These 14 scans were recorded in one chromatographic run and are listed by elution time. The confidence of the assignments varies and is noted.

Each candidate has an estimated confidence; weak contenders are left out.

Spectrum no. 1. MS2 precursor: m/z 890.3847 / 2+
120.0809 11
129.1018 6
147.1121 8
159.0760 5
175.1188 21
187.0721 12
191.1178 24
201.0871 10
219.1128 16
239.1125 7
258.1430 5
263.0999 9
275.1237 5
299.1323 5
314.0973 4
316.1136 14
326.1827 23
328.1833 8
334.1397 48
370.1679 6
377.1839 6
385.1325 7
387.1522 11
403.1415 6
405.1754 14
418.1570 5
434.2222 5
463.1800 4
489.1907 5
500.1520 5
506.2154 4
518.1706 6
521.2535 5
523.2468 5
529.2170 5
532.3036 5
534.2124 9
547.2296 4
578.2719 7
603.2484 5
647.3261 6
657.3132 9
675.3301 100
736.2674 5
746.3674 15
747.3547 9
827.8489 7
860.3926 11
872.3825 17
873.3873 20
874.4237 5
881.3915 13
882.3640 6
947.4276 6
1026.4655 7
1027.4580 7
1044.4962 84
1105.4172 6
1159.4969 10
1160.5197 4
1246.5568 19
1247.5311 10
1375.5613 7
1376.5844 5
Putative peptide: AFDAESDPSNAPGSGTEK (high, 90%)
Explained peaks:
120.0809 imm(F)
129.1018 y(1)-H2O
147.1121 y(1)
159.0760 int. GT
187.0721 int. DA
191.1178 a(2)
201.0871 int. AE
219.1128 b(2)
258.1430 y(2)-H2O
263.0999 int. FD
299.1323 int. PSN
316.1136 int. DAE
334.1397 b(3)
370.1679 int. PSNA
387.1522 int. SDPS
403.1415 int. DAES
405.1754 b(4)
434.2222 y(4)
463.1800 int. FDAE
521.2535 y(5)
534.2124 b(5)
578.2719 y(6)
603.2484 b(6)-H2O
657.3132 y(7)-H2O
675.3301 y(7)
736.2674 b(7)
746.3674 y(8)
881.3915 precursor-H2O 2+
947.4276 y(10)
1026.4655 y(11)-H2O
1027.4580 y(11)-NH3
1044.4962 y(11)
1246.5568 y(13)

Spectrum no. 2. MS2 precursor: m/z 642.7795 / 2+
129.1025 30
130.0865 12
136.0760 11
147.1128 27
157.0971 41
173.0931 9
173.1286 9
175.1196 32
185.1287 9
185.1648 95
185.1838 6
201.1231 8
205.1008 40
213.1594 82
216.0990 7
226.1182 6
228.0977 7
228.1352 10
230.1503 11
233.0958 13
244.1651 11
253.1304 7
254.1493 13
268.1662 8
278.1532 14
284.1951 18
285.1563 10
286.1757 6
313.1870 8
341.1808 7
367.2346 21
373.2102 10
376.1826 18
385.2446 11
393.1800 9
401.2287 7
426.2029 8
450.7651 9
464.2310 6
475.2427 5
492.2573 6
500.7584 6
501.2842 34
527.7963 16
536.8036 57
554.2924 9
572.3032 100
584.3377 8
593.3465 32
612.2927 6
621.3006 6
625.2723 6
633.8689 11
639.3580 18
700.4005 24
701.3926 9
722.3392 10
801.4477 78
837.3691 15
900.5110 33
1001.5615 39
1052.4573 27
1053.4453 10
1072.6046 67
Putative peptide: TMSQDTEVDMK (high, 90%)
Explained peaks:
129.1025 y(1)-H2O
130.0865 y(1)-NH3
147.1128 y(1)
205.1008 a(2)
233.0958 b(2)
278.1532 y(2)
393.1800 y(3)
722.3392 y(6)
837.3691 y(7)
1052.4573 y(9)

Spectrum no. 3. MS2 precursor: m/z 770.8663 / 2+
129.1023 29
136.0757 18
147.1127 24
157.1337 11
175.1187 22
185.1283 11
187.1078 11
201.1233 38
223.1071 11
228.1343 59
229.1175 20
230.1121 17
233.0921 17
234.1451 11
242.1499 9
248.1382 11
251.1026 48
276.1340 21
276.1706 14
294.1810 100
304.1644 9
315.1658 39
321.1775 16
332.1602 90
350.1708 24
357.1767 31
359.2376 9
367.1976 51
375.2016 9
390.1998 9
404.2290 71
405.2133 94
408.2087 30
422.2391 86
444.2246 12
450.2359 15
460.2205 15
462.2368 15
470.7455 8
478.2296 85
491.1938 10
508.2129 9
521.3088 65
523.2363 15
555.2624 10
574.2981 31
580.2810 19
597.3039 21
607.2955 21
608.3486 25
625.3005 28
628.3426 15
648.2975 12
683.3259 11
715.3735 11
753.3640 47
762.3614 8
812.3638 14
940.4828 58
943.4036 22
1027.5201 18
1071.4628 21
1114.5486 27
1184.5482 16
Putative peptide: DIQLQMEQHNER (high, 90%)
Explained peaks:
175.1187 y(1)
201.1233 a(2)
229.1175 b(2)
304.1644 y(2)
357.1767 b(3)
555.2624 y(4)
648.2975 y(10)-NH3 2+
683.3259 y(5)
812.3638 y(6)
943.4036 y(7)
1071.4628 y(8)
1184.5482 y(9)

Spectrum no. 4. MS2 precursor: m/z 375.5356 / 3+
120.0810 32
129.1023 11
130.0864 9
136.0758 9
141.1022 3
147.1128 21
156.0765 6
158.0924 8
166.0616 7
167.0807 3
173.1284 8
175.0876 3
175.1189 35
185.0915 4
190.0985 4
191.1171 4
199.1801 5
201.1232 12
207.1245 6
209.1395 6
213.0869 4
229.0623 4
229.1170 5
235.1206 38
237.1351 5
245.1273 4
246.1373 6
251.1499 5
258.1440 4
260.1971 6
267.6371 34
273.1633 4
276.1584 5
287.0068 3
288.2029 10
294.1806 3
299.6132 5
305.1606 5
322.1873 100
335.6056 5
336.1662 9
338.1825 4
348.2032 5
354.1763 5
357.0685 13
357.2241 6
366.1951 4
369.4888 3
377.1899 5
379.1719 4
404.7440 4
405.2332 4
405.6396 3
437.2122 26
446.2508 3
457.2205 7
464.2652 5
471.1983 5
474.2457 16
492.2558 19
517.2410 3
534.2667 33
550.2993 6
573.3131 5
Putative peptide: PHLGSVPDFR (very high, 99%)
Explained peaks:
120.0810 imm(F)
158.0924 y(1)-NH3
175.1189 y(1)
185.0915 int. PD-CO
207.1245 a(2)
213.0869 int. PD
235.1206 b(2)
251.1499 int. HL
258.1440 int. LGS
267.6371 y(4) 2+
305.1606 y(2)-NH3
322.1873 y(2)
348.2032 b(3)
437.2122 y(3)
464.2652 a(5)
474.2457 b(5)-H2O
492.2558 b(5)
517.2410 y(4)-NH3
534.2667 y(4)
573.3131 b(6)-H2O

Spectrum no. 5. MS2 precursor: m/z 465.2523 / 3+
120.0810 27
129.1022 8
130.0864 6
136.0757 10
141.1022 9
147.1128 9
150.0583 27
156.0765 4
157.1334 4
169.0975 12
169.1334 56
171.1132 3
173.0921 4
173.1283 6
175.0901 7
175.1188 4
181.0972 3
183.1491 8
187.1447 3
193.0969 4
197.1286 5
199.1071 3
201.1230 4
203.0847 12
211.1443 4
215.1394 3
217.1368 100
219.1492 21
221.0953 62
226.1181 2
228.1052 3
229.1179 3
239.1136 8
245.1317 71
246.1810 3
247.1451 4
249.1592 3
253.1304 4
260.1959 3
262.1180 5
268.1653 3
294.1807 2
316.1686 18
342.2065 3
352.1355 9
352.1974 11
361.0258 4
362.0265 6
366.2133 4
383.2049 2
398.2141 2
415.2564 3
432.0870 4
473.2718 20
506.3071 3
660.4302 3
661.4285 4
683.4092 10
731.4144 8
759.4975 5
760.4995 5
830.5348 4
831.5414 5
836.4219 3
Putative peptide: unassigned

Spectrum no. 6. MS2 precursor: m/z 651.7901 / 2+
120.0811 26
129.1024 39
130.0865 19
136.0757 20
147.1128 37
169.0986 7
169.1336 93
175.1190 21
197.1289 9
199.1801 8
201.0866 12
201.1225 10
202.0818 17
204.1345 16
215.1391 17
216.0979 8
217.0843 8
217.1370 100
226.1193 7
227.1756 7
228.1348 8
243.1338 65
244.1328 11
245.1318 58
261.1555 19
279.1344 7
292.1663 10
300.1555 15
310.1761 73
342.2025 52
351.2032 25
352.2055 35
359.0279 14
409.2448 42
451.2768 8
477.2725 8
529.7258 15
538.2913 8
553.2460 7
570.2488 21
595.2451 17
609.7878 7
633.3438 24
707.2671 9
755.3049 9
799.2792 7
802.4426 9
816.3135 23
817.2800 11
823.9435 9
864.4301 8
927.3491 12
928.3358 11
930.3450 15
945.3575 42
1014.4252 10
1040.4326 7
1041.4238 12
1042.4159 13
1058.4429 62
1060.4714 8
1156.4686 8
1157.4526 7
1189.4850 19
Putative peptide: LMIEMDGTENK with a sodium ion in place of a proton (+21.982 Da); the site is not settled (high, 90%)
Explained peaks:
129.1024 y(1)-H2O
130.0865 y(1)-NH3
147.1128 y(1)
217.1370 a(2)
245.1318 b(2)
261.1555 y(2)
529.7258 y(9) 2+
595.2451 y(10) 2+
755.3049 b(6)
816.3135 y(7)
927.3491 y(8)-H2O
928.3358 y(8)-NH3
945.3575 y(8)
1014.4252 a(9)
1040.4326 y(9)-H2O
1041.4238 y(9)-NH3
1042.4159 b(9)
1058.4429 y(9)
1156.4686 b(10)
1189.4850 y(10)

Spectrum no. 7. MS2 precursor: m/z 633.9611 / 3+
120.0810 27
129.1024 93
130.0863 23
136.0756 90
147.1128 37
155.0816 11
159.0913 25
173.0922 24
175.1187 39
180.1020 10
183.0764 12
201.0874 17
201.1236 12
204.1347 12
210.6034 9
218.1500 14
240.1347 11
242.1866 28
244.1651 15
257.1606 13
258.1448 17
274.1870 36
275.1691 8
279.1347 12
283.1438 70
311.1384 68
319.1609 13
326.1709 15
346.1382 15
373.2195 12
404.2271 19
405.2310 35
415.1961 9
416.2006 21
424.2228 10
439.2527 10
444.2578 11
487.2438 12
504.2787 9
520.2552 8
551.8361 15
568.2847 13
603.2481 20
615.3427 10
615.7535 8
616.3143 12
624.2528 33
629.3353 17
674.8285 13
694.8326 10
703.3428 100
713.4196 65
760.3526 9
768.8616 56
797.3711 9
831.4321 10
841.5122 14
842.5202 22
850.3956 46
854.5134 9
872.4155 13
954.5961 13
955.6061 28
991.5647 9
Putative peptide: EAYMGNVLQGGEGQAPTR with a sodium ion in place of a proton (+21.982 Da); the site is not settled (high, 90%)
Explained peaks:
136.0756 imm(Y)
173.0922 a(2)
175.1187 y(1)
183.0764 b(2)-H2O
201.0874 b(2)
346.1382 b(3)-H2O
373.2195 y(3)
444.2578 y(4)
568.2847 y(11) 2+
629.3353 y(6)
674.8285 y(13) 2+
694.8326 y(14)-NH3 2+
703.3428 y(14) 2+
760.3526 y(15)-NH3 2+
768.8616 y(15) 2+
850.3956 y(16) 2+

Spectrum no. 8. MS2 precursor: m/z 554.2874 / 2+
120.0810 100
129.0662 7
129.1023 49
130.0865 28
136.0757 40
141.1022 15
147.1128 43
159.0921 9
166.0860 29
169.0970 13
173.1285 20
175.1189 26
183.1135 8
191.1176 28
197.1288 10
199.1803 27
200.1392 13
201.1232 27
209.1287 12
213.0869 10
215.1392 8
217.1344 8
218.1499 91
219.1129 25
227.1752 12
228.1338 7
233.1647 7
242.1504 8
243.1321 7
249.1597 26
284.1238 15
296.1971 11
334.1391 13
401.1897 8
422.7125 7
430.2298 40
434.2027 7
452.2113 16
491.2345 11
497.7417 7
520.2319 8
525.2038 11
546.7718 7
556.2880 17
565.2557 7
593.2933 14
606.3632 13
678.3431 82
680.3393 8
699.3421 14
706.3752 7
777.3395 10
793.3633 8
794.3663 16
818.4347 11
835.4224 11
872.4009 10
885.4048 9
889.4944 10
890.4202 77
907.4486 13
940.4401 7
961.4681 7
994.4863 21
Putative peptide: LSLNIDPDAK plus a sodium ion in place of a proton (+21.982 Da), site not determined (high, 90%)
Explained peaks:
129.1023 y(1)-H2O
130.0865 y(1)-NH3
147.1128 y(1)
173.1285 a(2)
183.1135 b(2)-H2O
200.1392 y(2)-H2O
201.1232 b(2)
213.0869 int. PD
218.1499 y(2)
228.1338 int. LN
284.1238 y(5) 2+
296.1971 b(3)-H2O
430.2298 y(4)
497.7417 y(9) 2+
678.3431 b(6)
777.3395 y(7)-NH3
794.3663 y(7)
890.4202 b(8)
907.4486 y(8)
961.4681 b(9)
994.4863 y(9)

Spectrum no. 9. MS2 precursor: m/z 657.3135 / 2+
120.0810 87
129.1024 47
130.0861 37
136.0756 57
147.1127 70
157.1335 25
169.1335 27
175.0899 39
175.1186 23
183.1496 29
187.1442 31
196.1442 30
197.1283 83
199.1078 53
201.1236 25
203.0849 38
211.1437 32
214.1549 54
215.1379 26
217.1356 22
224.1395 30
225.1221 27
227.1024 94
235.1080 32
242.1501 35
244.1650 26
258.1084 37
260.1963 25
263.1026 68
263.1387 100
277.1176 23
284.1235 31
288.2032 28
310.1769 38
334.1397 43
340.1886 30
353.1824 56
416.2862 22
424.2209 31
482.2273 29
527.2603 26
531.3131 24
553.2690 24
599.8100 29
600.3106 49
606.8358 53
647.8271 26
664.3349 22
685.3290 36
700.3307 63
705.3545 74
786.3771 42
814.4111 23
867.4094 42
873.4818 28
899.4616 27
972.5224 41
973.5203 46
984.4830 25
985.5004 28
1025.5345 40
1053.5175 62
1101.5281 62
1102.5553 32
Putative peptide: FDALYDEDVVK (low, 55%); another sequence or form (low, 45%)
Explained peaks:
120.0810 imm(F)
129.1024 y(1)-H2O
130.0861 y(1)-NH3
136.0756 imm(Y)
147.1127 y(1)
235.1080 a(2)
263.1026 b(2)
334.1397 b(3)
867.4094 y(7)

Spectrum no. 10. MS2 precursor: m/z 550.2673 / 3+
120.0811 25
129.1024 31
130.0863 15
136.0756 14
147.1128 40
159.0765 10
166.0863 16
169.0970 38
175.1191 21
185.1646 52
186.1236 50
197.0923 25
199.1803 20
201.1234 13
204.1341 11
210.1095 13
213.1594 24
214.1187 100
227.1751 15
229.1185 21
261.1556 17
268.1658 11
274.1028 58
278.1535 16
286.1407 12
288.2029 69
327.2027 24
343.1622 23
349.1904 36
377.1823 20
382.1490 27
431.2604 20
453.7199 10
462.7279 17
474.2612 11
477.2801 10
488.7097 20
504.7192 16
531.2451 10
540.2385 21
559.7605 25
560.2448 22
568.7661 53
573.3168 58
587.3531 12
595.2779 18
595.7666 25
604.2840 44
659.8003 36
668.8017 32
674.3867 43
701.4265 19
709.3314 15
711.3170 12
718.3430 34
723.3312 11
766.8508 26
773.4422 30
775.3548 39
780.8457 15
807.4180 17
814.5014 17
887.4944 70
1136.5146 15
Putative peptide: VNVEAPDVNLEGLGGK with a calcium ion in place of two protons (+37.947 Da) (unlocalised) (high, 90%)
Explained peaks:
129.1024 y(1)-H2O
130.0863 y(1)-NH3
147.1128 y(1)
186.1236 a(2)
197.0923 b(2)-NH3
204.1341 y(2)
214.1187 b(2)
261.1556 y(3)
327.2027 int. VNL
343.1622 int. NVE
431.2604 y(5)
559.7605 y(11)-H2O 2+
568.7661 y(11) 2+
595.2779 y(12)-H2O 2+
595.7666 y(12)-NH3 2+
604.2840 y(12) 2+
659.8003 y(13)-H2O 2+
668.8017 y(13) 2+
709.3314 y(14)-H2O 2+
718.3430 y(14) 2+
766.8508 y(15)-NH3 2+
775.3548 y(15) 2+
1136.5146 y(11)

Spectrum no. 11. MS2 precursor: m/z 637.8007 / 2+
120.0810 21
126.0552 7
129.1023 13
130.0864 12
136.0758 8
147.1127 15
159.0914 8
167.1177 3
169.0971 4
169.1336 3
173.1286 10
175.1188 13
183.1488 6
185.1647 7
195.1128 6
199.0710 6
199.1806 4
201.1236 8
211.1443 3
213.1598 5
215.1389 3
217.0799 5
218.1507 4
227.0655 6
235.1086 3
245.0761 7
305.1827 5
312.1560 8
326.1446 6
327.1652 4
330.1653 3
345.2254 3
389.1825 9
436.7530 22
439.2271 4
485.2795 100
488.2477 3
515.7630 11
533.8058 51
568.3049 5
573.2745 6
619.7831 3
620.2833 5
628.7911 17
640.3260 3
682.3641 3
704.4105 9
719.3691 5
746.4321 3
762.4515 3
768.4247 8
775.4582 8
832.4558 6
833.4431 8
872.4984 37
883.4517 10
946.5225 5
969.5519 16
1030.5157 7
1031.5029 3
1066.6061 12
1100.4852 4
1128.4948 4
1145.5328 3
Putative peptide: EDFDSLLQSAK with a sodium ion in place of a proton (+21.982 Da); the site is not settled (high, 90%)
Explained peaks:
120.0810 imm(F)
129.1023 y(1)-H2O
130.0864 y(1)-NH3
147.1127 y(1)
201.1236 y(2)-NH3
217.0799 a(2)
218.1507 y(2)
227.0655 b(2)-H2O
245.0761 b(2)
305.1827 y(3)
515.7630 y(9) 2+
573.2745 y(10) 2+
628.7911 precursor-H2O 2+
746.4321 y(7)
883.4517 y(8)
1030.5157 y(9)
1100.4852 a(10)
1128.4948 b(10)
1145.5328 y(10)

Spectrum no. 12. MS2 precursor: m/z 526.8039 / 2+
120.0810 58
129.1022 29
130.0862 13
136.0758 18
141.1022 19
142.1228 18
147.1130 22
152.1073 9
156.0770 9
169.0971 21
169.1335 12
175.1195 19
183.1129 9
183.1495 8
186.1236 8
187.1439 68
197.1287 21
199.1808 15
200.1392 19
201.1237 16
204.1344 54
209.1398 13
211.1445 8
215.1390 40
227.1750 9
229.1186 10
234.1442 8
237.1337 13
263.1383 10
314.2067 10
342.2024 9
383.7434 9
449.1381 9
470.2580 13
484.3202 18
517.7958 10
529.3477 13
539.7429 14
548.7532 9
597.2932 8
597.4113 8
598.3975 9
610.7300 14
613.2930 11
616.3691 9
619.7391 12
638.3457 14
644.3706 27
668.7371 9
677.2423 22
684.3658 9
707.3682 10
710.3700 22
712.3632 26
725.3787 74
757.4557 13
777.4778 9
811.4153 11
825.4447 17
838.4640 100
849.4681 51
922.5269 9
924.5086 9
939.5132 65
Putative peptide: LTLSALLDGK with a sodium ion in place of a proton (+21.982 Da); the site is not settled (moderate, 70%); LTLSALIDGK + a sodium ion in place of a proton (+21.982 Da) (site open) (very low, 20%)
Explained peaks (first sequence):
129.1022 y(1)-H2O
130.0862 y(1)-NH3
147.1130 y(1)
183.1129 int. LS-H2O
186.1236 y(2)-H2O
187.1439 a(2)
197.1287 b(2)-H2O
199.1808 int. LL-CO
201.1237 int. LS
204.1344 y(2)
215.1390 b(2)
227.1750 int. LL
470.2580 y(9) 2+
517.7958 precursor-H2O 2+
638.3457 y(6)
707.3682 y(7)-H2O
725.3787 y(7)
838.4640 y(8)
849.4681 b(8)
939.5132 y(9)

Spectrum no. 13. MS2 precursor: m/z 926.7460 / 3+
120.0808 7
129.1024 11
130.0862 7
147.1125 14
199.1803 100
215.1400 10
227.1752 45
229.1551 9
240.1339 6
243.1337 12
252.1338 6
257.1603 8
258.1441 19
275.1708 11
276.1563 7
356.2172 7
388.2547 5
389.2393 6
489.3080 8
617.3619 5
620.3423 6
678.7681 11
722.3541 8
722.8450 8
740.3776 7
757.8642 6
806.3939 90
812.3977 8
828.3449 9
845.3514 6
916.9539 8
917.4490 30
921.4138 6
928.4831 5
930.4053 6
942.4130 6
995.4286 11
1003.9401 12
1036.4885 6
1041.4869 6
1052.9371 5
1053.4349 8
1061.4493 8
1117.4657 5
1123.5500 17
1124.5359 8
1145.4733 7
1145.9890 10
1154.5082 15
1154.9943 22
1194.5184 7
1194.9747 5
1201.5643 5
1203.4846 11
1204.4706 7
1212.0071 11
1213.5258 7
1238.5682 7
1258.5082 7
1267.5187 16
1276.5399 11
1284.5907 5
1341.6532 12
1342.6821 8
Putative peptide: LLEDGEDFNLGDALDSSNSMQTIQK plus a potassium ion in place of a proton (+37.956 Da), site not determined (high, 90%)
Explained peaks:
120.0808 imm(F)
129.1024 y(1)-H2O
130.0862 y(1)-NH3
147.1125 y(1)
199.1803 a(2)
215.1400 int. TI
227.1752 b(2)
243.1337 int. LE
257.1603 y(2)-H2O
258.1441 y(2)-NH3
275.1708 y(2)
356.2172 b(3)
388.2547 y(3)
489.3080 y(4)
617.3619 y(5)
921.4138 y(17)-H2O 2+
930.4053 y(17) 2+
995.4286 y(18)-NH3 2+
1003.9401 y(18) 2+
1036.4885 y(9)
1052.9371 y(19)-NH3 2+
1053.4349 y(19)-NH3 2+ iso1
1061.4493 y(19) 2+
1117.4657 y(20)-NH3 2+
1123.5500 y(10)
1145.4733 y(21)-H2O 2+
1145.9890 y(21)-NH3 2+
1154.5082 y(21) 2+
1203.4846 y(22)-NH3 2+
1212.0071 y(22) 2+
1238.5682 y(11)
1267.5187 y(23)-H2O 2+
1276.5399 y(23) 2+

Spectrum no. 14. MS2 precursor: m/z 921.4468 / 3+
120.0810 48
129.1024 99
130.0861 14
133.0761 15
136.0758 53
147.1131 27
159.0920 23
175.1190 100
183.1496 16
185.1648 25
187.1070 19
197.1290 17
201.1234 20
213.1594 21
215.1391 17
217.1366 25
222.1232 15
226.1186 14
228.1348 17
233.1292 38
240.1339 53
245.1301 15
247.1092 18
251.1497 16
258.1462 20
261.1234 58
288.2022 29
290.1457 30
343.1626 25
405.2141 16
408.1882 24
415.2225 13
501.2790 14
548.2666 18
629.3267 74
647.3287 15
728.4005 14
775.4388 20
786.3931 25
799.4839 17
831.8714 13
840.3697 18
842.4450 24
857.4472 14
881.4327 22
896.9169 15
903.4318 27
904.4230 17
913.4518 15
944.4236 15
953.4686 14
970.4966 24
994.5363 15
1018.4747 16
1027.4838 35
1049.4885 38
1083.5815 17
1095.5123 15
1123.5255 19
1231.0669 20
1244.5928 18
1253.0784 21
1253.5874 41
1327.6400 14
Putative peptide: EKPYFPIPEEYTFIQNVPLEDR with a potassium ion in place of a proton (+37.956 Da); the site is not settled (low, 40%); another sequence or form (low, 60%)
Explained peaks:
120.0810 imm(F)
136.0758 imm(Y)
175.1190 y(1)
240.1339 b(2)-H2O
258.1462 b(2)
290.1457 y(2)
629.3267 y(5)
647.3287 b(5)-H2O
728.4005 y(6)
831.8714 b(13)-NH3 2+
840.3697 b(13) 2+
842.4450 y(7)
857.4472 b(7)-H2O
896.9169 b(14) 2+
944.4236 y(15) 2+
953.4686 y(8)-NH3
970.4966 y(8)
1049.4885 y(17) 2+
1083.5815 y(9)
1244.5928 y(20)-NH3 2+
1253.0784 y(20) 2+
1253.5874 y(20) 2+ iso1

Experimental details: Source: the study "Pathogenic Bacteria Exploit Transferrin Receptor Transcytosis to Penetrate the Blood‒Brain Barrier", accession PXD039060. The sample was prepared from Homo sapiens. Recorded for this sample: strain: HBMEC (human brain microvascular endothelial cells). Peptides were produced with trypsin as the protease. Measured on Q Exactive HF (HCD).